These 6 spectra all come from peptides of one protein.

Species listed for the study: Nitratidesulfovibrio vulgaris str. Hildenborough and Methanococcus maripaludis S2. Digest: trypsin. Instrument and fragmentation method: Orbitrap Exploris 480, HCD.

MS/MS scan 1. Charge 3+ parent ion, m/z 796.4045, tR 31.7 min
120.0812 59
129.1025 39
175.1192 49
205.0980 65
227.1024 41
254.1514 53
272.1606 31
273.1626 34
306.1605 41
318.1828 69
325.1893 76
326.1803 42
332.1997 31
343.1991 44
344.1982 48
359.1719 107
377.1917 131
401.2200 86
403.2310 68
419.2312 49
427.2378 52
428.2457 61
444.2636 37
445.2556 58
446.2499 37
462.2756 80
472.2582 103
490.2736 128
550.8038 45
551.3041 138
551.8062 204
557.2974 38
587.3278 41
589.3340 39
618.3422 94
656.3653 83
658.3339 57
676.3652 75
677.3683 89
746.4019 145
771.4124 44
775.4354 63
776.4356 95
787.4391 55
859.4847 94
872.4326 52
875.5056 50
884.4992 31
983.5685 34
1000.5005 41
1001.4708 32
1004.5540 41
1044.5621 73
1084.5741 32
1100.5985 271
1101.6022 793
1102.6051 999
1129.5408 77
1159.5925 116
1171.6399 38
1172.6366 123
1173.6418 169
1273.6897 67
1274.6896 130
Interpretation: KEAVEVSEQEVDGQLQQLAMR - 0.99
Matched peaks: 746.40 (y6); 377.19 (y3); 490.27 (y4); 1159.59 (y10); 859.48 (y7); 618.34 (y5); 656.37 (b6); 1129.54 (b10); 1044.56 (y9); 428.25 (b4); 872.43 (b8); 175.12 (y1); 1000.50 (b9); 306.16 (y2); 557.30 (b5)
Probably mixed in: FGLTAPEVVSSVAGQK (2+), giving 205.10 (b2); 318.18 (b3); 403.23 (y4); 419.23 (b4); 589.33 (y6); 676.37 (y7); 775.44 (y8); 1100.60 (y11); 1171.64 (y12)

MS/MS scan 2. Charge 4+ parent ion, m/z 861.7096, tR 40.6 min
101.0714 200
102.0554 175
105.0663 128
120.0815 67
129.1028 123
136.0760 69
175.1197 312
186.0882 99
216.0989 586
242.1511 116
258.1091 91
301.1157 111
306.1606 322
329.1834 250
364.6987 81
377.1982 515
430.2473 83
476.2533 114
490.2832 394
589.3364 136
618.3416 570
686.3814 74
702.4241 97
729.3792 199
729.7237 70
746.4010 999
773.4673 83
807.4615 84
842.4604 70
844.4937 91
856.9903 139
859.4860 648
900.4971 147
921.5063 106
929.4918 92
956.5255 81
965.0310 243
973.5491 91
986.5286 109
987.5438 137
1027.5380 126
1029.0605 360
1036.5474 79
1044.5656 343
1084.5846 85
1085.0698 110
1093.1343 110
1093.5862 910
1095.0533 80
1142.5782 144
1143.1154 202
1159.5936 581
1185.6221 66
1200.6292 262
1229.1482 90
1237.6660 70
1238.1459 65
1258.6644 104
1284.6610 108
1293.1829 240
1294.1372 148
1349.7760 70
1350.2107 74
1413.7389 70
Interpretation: SQIFLLAAGRKEAVEVSEQEVDGQLQQLAMR - 0.99
Matched peaks: 746.40 (y6); 1093.59 (b20(2+)); 859.49 (y7); 216.10 (b2); 1159.59 (y10); 618.34 (y5); 377.20 (y3); 490.28 (y4); 1029.06 (b19(2+)); 1044.57 (y9); 306.16 (y2); 175.12 (y1); 1200.63 (b22(2+)); 329.18 (b3); 965.03 (b18(2+)); 1143.12 (b21(2+)); 101.07 (immonium Q); 102.06 (immonium E); 856.99 (b16(2+)); 987.54 (y8); 589.34 (b5); 1027.54 (y9-NH3); 242.15 (internal QI); 476.25 (b4); 301.12 (internal DGQ); 1085.07 (b20-NH3(2+)); 1284.66 (b24-NH3(2+)); 1258.66 (y11); 186.09 (internal GQ); 702.42 (b6); 844.49 (b8); 258.11 (internal EQ); 1229.15 (b23(2+)); 1084.58 (b20-H2O(2+)); 807.46 (b15(2+)); 430.25 (y7(2+)); 956.53 (b18-NH3(2+)); 686.38 (b19(3+)); 1413.74 (b26(2+)); 842.46 (y7-NH3); 120.08 (immonium F)

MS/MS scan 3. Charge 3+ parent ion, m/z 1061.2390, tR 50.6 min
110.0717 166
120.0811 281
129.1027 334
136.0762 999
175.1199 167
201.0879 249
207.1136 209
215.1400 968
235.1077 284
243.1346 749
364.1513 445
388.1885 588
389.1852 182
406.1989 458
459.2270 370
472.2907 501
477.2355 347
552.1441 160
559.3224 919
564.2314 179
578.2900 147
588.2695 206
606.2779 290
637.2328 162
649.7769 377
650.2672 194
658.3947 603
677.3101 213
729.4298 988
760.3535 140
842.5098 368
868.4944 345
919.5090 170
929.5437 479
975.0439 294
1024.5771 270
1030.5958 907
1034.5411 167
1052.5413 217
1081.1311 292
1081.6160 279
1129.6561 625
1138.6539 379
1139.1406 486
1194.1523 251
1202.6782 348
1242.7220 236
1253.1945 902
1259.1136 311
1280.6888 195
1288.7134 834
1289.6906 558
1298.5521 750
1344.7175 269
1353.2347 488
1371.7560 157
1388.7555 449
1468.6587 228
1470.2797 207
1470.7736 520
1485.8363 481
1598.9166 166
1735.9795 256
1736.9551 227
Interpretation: EIYAEATQDLVNVHINEIVTSLAVSPLSR - 0.99
Matched peaks: 136.08 (immonium Y); 729.43 (y7); 215.14 (a2); 559.32 (y5); 1030.60 (y10); 1253.19 (y23(2+)); 1288.71 (y24(2+)); 243.13 (b2); 1129.66 (y11); 658.39 (y6); 388.19 (b3-H2O); 1470.77 (y27(2+) isotope); 472.29 (y4); 1353.23 (y25(2+)); 1485.84 (y14); 929.54 (y9); 406.20 (b3); 1388.76 (y26(2+)); 364.15 (internal YAE); 1138.65 (y21(2+)); 459.23 (b4-H2O); 842.51 (y8); 1202.68 (y22(2+)); 477.24 (b4); 868.49 (y16(2+)); 975.04 (y18(2+)); 1081.13 (y20(2+)); 606.28 (b5); 235.11 (internal YA); 1024.58 (y19(2+)); 1344.72 (y25-NH3(2+)); 1735.98 (y16); 1194.15 (y22-NH3(2+)); 201.09 (internal AE); 677.31 (b6); 207.11 (internal YA-CO); 1470.28 (y27(2+)); 588.27 (b5-H2O); 175.12 (y1); 110.07 (immonium H); 1598.92 (y15); 760.35 (b7-H2O)

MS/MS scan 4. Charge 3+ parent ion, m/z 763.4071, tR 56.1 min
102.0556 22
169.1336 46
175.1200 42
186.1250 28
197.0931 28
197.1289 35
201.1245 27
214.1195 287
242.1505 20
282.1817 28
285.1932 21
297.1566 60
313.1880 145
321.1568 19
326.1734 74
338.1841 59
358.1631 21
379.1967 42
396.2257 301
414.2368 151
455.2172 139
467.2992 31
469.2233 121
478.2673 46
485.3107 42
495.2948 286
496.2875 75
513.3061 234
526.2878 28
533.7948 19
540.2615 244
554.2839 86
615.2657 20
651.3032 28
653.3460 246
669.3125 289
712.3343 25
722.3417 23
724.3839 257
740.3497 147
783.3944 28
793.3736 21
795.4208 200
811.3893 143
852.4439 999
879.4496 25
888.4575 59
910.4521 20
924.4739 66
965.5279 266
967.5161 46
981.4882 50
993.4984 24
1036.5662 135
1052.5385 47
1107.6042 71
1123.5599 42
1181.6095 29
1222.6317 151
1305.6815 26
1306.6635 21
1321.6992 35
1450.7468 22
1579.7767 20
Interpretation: VNVTVPVEEVDAALGAAIAMYR - 0.99
Matched peaks: 852.44 (y8); 396.23 (b4-H2O); 669.31 (internal PVEEVD); 214.12 (b2); 495.29 (b5-H2O); 965.53 (y9); 724.38 (y6); 653.35 (y5); 540.26 (y4); 513.31 (b5); 795.42 (y7); 1222.63 (y12); 414.24 (b4); 313.19 (b3); 455.22 (internal PVEE); 1036.57 (y10); 469.22 (y3); 554.28 (internal PVEEV); 326.17 (internal PVE); 1107.60 (y11); 338.18 (y2); 888.46 (y17(2+)); 967.52 (b9); 169.13 (internal VP-CO); 175.12 (y1); 485.31 (a5); 1321.70 (y13); 197.13 (internal VP); 1181.61 (b11); 186.13 (a2); 197.09 (b2-NH3); 201.12 (internal VT); 1305.68 (b13-H2O); 879.45 (y17-H2O(2+)); 1450.75 (y14); 102.06 (immonium E); 358.16 (internal VEE); 1306.66 (b13-NH3); 285.19 (a3); 242.15 (internal ALG); 1579.78 (y15); 321.16 (y2-NH3)

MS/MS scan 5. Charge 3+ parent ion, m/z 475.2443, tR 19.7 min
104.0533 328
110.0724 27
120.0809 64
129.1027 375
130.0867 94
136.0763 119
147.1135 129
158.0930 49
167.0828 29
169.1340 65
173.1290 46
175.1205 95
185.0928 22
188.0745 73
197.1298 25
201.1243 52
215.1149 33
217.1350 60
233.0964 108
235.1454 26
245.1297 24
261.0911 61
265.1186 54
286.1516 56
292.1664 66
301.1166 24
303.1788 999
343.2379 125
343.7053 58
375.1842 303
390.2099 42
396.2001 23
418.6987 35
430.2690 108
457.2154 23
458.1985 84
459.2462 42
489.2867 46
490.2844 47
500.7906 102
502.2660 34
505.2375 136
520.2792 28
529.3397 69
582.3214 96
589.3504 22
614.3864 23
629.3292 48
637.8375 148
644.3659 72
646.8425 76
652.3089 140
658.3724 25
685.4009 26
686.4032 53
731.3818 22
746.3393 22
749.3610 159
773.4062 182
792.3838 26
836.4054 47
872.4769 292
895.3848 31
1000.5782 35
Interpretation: MEYKVEDVSPVK - 0.99
Matched peaks: 129.10 (y1-H2O); 104.05 (immonium M); 872.48 (y8); 773.41 (y7); 637.84 (y11-H2O(2+)); 147.11 (y1); 343.24 (y3); 136.08 (immonium Y); 233.10 (a2); 430.27 (y4); 500.79 (y9(2+)); 582.32 (y10(2+)); 130.09 (y1-NH3); 646.84 (y11(2+)); 644.37 (y6); 529.34 (y5); 261.09 (b2); 1000.58 (y9); 895.38 (b7); 520.28 (internal EYKV)

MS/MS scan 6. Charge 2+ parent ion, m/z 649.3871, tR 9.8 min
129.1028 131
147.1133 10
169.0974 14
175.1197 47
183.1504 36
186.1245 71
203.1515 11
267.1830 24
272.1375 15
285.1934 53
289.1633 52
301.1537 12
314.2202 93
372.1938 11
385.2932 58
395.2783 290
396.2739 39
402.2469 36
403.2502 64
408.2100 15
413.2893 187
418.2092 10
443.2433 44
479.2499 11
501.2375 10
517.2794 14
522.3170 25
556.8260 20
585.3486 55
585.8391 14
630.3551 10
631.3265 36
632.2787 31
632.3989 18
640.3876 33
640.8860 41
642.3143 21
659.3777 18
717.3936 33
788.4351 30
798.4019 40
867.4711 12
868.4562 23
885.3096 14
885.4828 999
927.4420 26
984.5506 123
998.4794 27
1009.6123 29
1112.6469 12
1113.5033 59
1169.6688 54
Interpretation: KGKVPASIVENR - 0.99
Matched peaks: 885.48 (y8); 395.28 (b4-H2O); 413.29 (b4); 984.55 (y9); 314.22 (b3); 186.12 (b2); 385.29 (a4); 1169.67 (y11); 285.19 (internal GKV); 289.16 (y2); 175.12 (y1); 443.24 (y8(2+)); 717.39 (y6); 788.44 (y7); 1009.61 (b10); 868.46 (y8-NH3); 556.83 (y10(2+)); 272.14 (y2-NH3); 517.28 (y4); 169.10 (b2-NH3); 867.47 (y8-H2O); 1112.65 (y10); 418.21 (y3); 630.36 (y5)

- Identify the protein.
  Trigger factor (tig, Q72CE9, Nitratidesulfovibrio vulgaris).

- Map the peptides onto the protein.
  MEYKVEDVSPVK (1-12), VNVTVPVEEVDAALGAAIAMYR (15-36), KGKVPASIVENR (46-57), EIYAEATQDLVNVHINEIVTSLAVSPLSR (61-89), SQIFLLAAGRKEAVEVSEQEVDGQLQQLAMR (354-384), KEAVEVSEQEVDGQLQQLAMR (364-384).

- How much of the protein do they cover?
  Coverage: 106 of 433 residues, 24%.